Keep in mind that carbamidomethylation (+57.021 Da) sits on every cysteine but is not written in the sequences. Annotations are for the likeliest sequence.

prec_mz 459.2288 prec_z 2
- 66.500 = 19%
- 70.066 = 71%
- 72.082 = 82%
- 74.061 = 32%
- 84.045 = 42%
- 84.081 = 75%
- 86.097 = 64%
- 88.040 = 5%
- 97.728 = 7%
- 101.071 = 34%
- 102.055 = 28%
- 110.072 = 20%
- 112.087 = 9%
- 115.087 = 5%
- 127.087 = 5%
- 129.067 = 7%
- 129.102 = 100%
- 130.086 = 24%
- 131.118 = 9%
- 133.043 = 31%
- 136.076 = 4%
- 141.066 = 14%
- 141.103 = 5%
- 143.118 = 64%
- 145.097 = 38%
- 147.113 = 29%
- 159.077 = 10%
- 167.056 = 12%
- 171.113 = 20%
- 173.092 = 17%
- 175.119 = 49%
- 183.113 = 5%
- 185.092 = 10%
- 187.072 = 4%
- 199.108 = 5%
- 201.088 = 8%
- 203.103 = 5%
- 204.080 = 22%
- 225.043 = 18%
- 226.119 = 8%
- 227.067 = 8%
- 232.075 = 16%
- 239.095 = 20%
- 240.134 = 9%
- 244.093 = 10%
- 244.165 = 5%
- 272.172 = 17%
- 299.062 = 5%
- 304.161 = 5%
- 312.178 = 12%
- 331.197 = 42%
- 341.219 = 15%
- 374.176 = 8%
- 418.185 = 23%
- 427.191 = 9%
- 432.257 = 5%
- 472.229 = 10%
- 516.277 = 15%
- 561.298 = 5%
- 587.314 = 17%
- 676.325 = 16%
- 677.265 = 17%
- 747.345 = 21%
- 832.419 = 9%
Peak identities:
y1-H2O+	129.102
immonium V	72.082
immonium K-NH3	84.081
immonium P	70.066
a2+	143.118
immonium Q-NH3	84.045
y3+	331.197
immonium Q	101.071
immonium C(cam)	133.043
y1+	147.113
y1-NH3+	130.086
y7+	747.345
b2+	171.113
y6+	587.314
y5+	516.277
y7++	374.176
What it could be:
  AVCAGQPSK (prob. 99%)
Theoretical neutral mass: 916.4437 Da
Precursor error: -0.7 ppm
Bonds covered: 5 of 8
Order not shown by the fragments: A1-V2, G5-Q6, P7-S8

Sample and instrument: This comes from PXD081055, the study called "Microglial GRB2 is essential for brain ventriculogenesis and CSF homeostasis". Sample organism: Mus musculus. Experimental condition: material: whole brain; genotype: microglia-specific Grb2 knockout (Cx3cr1-Cre Grb2 fl/fl); health: hydrocephalus. Enzymatic digestion was performed using trypsin. Instrument: Q Exactive Plus, HCD.